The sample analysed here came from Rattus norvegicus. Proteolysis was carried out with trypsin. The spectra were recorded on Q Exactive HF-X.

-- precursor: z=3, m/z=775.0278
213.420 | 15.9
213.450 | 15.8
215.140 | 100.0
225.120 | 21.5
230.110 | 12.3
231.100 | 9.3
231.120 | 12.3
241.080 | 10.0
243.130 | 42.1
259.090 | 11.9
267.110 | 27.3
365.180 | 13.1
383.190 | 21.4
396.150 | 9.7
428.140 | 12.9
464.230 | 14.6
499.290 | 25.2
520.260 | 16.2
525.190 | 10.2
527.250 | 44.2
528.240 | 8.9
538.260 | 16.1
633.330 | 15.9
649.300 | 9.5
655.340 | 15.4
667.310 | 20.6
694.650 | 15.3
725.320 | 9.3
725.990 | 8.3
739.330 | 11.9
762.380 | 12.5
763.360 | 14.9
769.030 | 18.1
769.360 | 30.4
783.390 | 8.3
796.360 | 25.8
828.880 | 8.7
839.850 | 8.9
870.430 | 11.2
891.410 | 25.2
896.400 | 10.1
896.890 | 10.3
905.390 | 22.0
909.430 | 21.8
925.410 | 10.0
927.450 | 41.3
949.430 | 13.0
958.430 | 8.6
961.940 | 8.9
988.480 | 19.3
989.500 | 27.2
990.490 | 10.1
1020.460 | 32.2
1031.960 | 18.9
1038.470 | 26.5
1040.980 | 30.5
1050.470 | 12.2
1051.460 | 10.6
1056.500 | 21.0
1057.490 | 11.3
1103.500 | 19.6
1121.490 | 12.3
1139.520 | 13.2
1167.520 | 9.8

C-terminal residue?
Leucine or isoleucine (L/I).

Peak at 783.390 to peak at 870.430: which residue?
The residue matching the gap of 87.040 is serine (S), residue mass 87.032.

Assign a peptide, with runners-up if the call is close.
ELGTLHEEETQEGSQKHEEL (secure)

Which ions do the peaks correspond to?
y4 at 527.250 | y5 at 655.340 | y6 at 783.390 | y7 at 870.430 | y8 at 927.450 | y8²⁺ at 464.230 | y9 at 1056.500 | y15²⁺ at 905.390 | y16²⁺ at 961.940 | y18²⁺ at 1040.980 | b2 at 243.130 | b8 at 909.430 | b9 at 1038.470 | b10 at 1139.520 | b18²⁺ at 1031.960 | y10-NH3 at 1167.520 | y15-H2O²⁺ at 896.400 | y15-NH3²⁺ at 896.890 | b2-H2O at 225.120 | b4-H2O at 383.190 | b6-H2O at 633.330 | b7-H2O at 762.380 | b8-H2O at 891.410 | b9-H2O at 1020.460 | b17-H2O²⁺ at 958.430 | a2 at 215.140 | p-H2O³⁺ at 769.030 | p-NH3³⁺ at 769.360 | int(EE-H2O) at 241.080 | int(EE) at 259.090 | int(HE) at 267.110 | int(HEE) at 396.150 | int(HEEE) at 525.190

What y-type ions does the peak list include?
y4, y5, y6, y7, y8, y9, y15, y16 and y18.

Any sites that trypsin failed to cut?
The count is 1, after K16.

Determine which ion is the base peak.
m/z: 215.140 | Ion: a2 | Description: the first 2 residues (EL), charge 1+, minus CO

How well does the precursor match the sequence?
Since the calculated m/z is 775.0277, the error works out to +0.2 ppm.